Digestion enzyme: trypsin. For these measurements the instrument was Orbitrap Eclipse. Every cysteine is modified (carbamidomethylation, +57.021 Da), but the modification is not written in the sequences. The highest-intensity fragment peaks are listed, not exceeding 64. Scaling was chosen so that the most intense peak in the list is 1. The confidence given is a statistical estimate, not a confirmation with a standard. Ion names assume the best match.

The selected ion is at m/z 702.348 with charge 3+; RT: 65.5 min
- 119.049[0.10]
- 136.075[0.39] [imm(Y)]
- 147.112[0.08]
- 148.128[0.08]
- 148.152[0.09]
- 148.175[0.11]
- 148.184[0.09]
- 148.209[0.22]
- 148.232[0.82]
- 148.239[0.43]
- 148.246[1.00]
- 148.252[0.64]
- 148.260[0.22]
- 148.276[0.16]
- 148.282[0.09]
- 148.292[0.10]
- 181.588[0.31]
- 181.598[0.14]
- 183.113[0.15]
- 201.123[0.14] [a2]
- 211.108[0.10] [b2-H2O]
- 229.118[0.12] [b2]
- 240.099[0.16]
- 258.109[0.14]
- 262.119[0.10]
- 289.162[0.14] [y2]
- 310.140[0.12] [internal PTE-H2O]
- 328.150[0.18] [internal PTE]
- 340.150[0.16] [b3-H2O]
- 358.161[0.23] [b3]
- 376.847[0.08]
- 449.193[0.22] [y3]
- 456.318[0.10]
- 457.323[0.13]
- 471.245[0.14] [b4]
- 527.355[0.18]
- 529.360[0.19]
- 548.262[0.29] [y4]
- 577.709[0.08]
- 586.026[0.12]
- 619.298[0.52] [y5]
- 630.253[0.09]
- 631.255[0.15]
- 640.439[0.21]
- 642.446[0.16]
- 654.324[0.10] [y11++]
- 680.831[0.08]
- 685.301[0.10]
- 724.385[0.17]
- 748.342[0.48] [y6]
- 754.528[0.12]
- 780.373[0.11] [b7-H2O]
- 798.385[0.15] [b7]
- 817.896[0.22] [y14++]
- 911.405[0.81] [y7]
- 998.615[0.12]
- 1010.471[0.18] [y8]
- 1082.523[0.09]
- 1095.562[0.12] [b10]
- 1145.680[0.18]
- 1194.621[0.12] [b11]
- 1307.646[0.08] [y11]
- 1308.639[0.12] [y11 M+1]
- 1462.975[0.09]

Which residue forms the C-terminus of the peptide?
Arginine, symbol R.

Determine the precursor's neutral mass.
From (m/z − 1.00728) × 3 we get 2104.022 Da.

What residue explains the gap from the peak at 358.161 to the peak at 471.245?
Peak-to-peak difference 113.084; matches leucine or isoleucine (L/I), residue mass 113.084.

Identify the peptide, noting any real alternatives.
EVELPTEPSLVYEAVCNR
Estimated probability: 0.99

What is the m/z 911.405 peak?
It is y7 at m/z 911.405: the last 7 residues (YEAVCNR), charge 1+.